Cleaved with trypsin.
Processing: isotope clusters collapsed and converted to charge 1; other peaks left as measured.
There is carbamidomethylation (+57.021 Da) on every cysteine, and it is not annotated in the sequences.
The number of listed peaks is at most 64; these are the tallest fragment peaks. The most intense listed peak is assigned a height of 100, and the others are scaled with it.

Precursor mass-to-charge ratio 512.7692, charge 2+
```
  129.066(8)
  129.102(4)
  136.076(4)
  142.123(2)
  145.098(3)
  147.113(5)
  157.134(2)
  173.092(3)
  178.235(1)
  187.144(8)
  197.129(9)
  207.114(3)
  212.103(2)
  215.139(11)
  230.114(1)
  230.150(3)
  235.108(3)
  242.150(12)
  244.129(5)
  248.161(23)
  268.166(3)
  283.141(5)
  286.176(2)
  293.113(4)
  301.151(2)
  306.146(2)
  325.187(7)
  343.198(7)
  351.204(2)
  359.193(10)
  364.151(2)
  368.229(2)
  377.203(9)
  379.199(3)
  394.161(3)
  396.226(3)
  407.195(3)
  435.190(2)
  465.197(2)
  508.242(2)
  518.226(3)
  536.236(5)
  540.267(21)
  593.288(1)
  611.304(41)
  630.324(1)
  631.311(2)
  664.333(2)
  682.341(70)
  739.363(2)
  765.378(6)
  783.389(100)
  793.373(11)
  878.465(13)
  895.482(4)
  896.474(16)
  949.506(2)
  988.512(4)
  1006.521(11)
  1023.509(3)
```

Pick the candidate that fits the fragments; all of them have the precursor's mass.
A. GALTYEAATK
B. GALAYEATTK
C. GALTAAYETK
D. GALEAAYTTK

Candidate C, GALTAAYETK. Matched b and y ion counts: 8 for A, 6 for B, 11 for C and 6 for D.

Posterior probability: 0.99
Annotation: 783.389 (y7+); 682.341 (y6+); 611.304 (y5+); 248.161 (y2+); 540.267 (y4+); 896.474 (y8+); 878.465 (y8-H2O+); 242.150 (b3+); 215.139 (int. LT); 359.193 (y3-H2O+); 197.129 (int. LT-H2O); 377.203 (y3+); 187.144 (int. LT-CO); 129.066 (b2+); 343.198 (b4+); 325.187 (b4-H2O+); 765.378 (y7-H2O+); 244.129 (int. TAA); 147.113 (y1+); 129.102 (y1-H2O+); 293.113 (int. YE); 136.076 (imm. Y); 396.226 (b5-H2O+); 407.195 (int. TAAY); 268.166 (int. ALT-H2O); 173.092 (int. TA); 235.108 (int. AY); 394.161 (int. YET); 207.114 (int. AY-CO); 145.098 (int. TA-CO); 230.150 (y2-H2O+); 306.146 (int. AAY); 949.506 (y9-H2O+); 435.190 (int. AAYE); 364.151 (int. AYE); 286.176 (int. ALT); 664.333 (y6-H2O+); 465.197 (int. AYET); 593.288 (y5-H2O+); 630.324 (b7-H2O+)